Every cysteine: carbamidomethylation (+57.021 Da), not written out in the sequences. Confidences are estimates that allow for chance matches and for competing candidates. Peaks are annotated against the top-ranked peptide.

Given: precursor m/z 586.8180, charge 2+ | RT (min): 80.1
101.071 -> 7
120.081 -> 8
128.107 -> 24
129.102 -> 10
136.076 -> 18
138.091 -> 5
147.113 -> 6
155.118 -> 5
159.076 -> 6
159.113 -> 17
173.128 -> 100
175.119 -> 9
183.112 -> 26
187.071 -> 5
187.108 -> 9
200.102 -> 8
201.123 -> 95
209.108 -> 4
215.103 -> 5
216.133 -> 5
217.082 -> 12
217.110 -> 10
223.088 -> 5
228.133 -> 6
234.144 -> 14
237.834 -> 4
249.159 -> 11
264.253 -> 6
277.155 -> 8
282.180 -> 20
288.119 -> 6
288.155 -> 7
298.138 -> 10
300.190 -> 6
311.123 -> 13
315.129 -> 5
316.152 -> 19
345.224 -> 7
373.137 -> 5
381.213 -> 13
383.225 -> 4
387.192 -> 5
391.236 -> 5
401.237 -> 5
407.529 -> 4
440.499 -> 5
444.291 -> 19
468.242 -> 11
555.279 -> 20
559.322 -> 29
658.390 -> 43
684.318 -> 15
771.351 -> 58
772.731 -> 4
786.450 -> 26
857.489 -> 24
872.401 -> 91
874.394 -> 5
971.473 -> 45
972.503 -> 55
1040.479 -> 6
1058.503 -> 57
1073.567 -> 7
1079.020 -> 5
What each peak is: 175.119 y_1 +R | 345.224 y_3 +AV | 444.291 y_4 +V | 559.322 y_5 +D | 658.390 y_6 +V | 786.450 y_7 +Q | 857.489 y_8 +A | 972.503 y_9 +D | 1073.567 y_10 +T | 201.123 b_2 +VT | 316.152 b_3 +D | 387.192 b_4 +A | 183.112 b_2-H2O | 298.138 b_3-H2O | 173.128 a_2 | 288.155 a_3 | 159.076 int(DA-CO) | 187.071 int(DA) | 187.108 int(VD-CO) | 200.102 int(AQ) | 215.103 int(VD) | 217.082 int(TD) | 228.133 int(QV) | 288.119 int(TDA) | 315.129 int(DAQ) | 101.071 Imm-Q
Match: VTDAQVDVAVR [99%]
PTMs: none; Molecular formula: C49H85N15O18; Calculated monoisotopic mass: 1171.6197 Da; Intensity explained: 50%
Further peaks fit a co-eluting peptide: ISVTSESSFSK [z=2] - 147.113 y_1 | 234.144 y_2 | 300.190 b_3 | 381.213 y_3 | 555.279 y_5 | 684.318 y_6 | 771.351 y_7 | 872.401 y_8 | 971.473 y_9 | 1058.503 y_10

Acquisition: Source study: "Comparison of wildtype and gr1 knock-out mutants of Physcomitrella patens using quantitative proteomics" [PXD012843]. The analysed material came from Physcomitrium patens. Conditions of this sample: material: protonema; treatment: high light; time: 1 h; mixed genotypes: wild type background (plastid roGFP2 sensor line) and gr1 knockout. Protease for the digest: trypsin. Mass spectrometer: Q Exactive. Fragmentation method: HCD.